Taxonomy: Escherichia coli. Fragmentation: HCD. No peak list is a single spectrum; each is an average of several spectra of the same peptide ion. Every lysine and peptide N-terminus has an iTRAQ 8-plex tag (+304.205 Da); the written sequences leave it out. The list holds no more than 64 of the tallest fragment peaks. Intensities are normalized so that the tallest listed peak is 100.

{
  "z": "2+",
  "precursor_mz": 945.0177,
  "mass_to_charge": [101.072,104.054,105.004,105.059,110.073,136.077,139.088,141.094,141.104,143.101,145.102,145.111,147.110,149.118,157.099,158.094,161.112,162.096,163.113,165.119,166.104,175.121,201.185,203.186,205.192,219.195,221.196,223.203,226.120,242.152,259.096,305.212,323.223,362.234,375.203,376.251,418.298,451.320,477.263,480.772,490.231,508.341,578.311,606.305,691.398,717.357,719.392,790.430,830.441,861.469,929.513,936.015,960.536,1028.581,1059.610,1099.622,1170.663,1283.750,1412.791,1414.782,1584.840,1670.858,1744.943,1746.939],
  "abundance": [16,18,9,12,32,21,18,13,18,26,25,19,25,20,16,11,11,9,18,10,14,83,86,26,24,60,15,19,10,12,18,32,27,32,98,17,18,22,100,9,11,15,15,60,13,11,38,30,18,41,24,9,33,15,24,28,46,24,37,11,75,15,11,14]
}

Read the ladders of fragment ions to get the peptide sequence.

The precursor is at m/z 945.0177, its charge is 2+, and its neutral mass is 1888.021 Da.

Beginning at water plus a proton (19.018), read the y ions from the C-terminus:
y1 175.121: +156.103 = R
y3 375.203: +200.082 = possibly A + E (order not shown)
y4 490.231: +115.028 = D
y6 717.357: +227.126 = possibly A + R, or L/I + N, or Q + V (order not shown)
y7 830.441: +113.084 = L/I
y8 929.513: +99.072 = V
y9 1028.581: +99.068 = V
y10 1099.622: +71.041 = A
y11 1170.663: +71.041 = A
y12 1283.750: +113.087 = L/I
y13 1412.791: +129.041 = E
Beyond the last y ion, up to the whole peptide (MH+): 476.24 = possibly D + G, after taking off the terminal +304.21 (order not shown)

b ions in order from the N-terminus, measured from a proton (1.007):
b1 362.234: +361.227 = G with the terminal +304.21
b2 477.263: +115.029 = D
b3 606.305: +129.042 = E
b4 719.392: +113.087 = L/I
b5 790.430: +71.038 = A
b6 861.469: +71.039 = A
b7 960.536: +99.067 = V
b8 1059.610: +99.074 = V

Sequence with mass gaps: GDELAAVVL(227.126 Da)D(200.082 Da)R. L = Leu or Ile.

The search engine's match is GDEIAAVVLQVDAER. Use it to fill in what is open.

Gap 227.126 -> QV (227.127)
Gap 200.082 -> AE (200.080)
The peptide's calculated mass is 1888.021 Da.

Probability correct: 99%
Fragment ions: y(1) 175.121, y(3) 375.203, y(4) 490.231, y(6) 717.357, y(7) 830.441, y(8) 929.513, y(9) 1028.581, y(10) 1099.622, y(11) 1170.663, y(12) 1283.750, y(13) 1412.791, b(1) 362.234, b(2) 477.263, b(3) 606.305, b(4) 719.392, b(5) 790.430, b(6) 861.469, b(7) 960.536, b(8) 1059.610, y(1)-NH3 158.094, a(3) 578.311, a(4) 691.398, p-H2O++ 936.015, int(LQ) 242.152, immonium Q 101.072, tag ion 305.212